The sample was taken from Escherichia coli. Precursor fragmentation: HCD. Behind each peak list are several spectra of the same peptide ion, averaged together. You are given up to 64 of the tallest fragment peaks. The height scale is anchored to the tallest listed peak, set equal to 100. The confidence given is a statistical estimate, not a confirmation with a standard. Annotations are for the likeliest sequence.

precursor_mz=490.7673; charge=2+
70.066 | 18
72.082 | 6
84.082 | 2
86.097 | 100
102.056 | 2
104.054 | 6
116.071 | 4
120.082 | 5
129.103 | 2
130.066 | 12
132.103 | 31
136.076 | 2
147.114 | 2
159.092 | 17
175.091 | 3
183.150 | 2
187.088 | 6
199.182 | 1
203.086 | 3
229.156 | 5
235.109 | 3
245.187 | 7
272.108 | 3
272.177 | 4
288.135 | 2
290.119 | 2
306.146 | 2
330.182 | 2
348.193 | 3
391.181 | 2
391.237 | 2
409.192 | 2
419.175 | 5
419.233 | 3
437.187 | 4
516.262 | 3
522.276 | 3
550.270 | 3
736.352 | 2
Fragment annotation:
132.103 → y1
245.187 → y2
203.086 → b2
290.119 → b3
437.187 → b4
550.270 → b5
736.352 → b6
272.108 → b3-H2O
419.175 → b4-H2O
175.091 → a2
409.192 → a4
522.276 → a5
235.109 → int(SF)
288.135 → int(ASF-H2O)
306.146 → int(ASF)
330.182 → int(SFI-H2O)
348.193 → int(SFI)
419.233 → int(ASFI)
86.097 → immonium L/I
104.054 → immonium M
120.082 → immonium F
159.092 → immonium W
Assignment: MASFIWLI
Certainty: confident, 99%
Could also be: none in contention
Chemical formula: C49H73N9O10S | Calculated monoisotopic mass: 979.5201 Da | Backbone bonds with an ion: 6 of 7 | Protein: Purine nucleoside phosphorylase YfiH (yfiH, P33644) | Position in protein: 236-243 | Order taken from the database: M1-A2